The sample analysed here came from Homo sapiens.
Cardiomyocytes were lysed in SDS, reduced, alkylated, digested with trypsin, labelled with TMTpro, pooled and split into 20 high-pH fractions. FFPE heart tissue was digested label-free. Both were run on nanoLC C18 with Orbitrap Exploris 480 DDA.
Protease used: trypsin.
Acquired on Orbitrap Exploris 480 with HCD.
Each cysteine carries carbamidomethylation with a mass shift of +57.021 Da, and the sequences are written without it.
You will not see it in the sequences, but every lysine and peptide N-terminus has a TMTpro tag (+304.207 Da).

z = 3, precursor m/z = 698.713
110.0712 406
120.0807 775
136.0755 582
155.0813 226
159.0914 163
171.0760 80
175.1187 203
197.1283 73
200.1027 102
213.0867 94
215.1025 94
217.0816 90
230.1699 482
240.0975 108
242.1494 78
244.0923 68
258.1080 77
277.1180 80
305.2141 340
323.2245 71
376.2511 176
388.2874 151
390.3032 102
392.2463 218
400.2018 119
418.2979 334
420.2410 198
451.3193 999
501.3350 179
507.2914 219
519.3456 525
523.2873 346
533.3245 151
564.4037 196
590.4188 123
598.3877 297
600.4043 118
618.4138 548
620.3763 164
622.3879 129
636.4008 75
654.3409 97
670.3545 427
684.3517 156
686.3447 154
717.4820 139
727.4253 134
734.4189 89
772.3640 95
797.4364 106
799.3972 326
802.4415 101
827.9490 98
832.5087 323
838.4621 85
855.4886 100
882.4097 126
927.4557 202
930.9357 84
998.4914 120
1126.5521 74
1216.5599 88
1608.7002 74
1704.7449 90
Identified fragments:
| m/z | ion |
|---|---|
| 451.3193 | y1 |
| 598.3877 | y2 |
| 727.4253 | y3 |
| 855.4886 | y4 |
| 392.2463 | b1 |
| 523.2873 | b2 |
| 670.3545 | b3 |
| 799.3972 | b4 |
| 927.4557 | b5 |
| 998.4914 | b6 |
| 1126.5521 | b7 |
| 838.4621 | y4-NH3 |
| 120.0807 | immonium F |
| 305.2141 | whole tag |
Likeliest peptide: SMFEQAQIQEFK, firm
Elemental formula: C82[13C]14H150N18[15N]4O27S
Monoisotopic mass: 2093.1113 Da
Explained intensity: 35%
Bond coverage: 11 of 11
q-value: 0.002
Species: Homo sapiens
Precursor neutral mass: 2093.117 Da
Specificity: one end was not made by the enzyme
Residues the ladder does not order: none